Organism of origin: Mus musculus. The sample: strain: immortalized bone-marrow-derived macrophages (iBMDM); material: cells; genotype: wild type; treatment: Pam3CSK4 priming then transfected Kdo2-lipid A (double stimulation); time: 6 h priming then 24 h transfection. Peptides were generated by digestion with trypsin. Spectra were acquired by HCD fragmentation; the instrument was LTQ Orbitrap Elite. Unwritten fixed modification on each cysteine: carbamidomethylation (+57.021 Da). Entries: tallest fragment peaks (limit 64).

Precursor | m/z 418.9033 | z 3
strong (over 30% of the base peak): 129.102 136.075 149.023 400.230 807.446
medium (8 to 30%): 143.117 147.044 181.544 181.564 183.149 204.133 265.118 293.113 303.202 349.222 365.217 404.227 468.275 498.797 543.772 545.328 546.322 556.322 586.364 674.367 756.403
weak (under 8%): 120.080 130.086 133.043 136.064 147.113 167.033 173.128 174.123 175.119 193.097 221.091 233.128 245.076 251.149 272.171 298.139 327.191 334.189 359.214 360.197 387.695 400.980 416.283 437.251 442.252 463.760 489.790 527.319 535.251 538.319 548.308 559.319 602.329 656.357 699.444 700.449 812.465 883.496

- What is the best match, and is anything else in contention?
  YGVKPGPGVGAPR
Match confidence: 99%

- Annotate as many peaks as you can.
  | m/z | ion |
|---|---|
| 136.08 | imm(Y) |
| 807.45 | y9 |
| 400.23 | y4 |
| 546.32 | y12²⁺ |
| 404.23 | y9²⁺ |
| 468.28 | y10²⁺ |
| 756.40 | b8 |
| 556.32 | y6 |
| 221.09 | b2 |
| 175.12 | y1 |
| 272.17 | y2 |
| 602.33 | b6 |
| 193.10 | a2 |
| 327.19 | y7²⁺ |

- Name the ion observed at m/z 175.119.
  m/z 175.119 is assigned as y1, that is, the last residue (R), charge 1+.

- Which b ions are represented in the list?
  b2, b6 and b8.

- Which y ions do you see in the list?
  y1, y2, y4, y6, y7, y9, y10 and y12.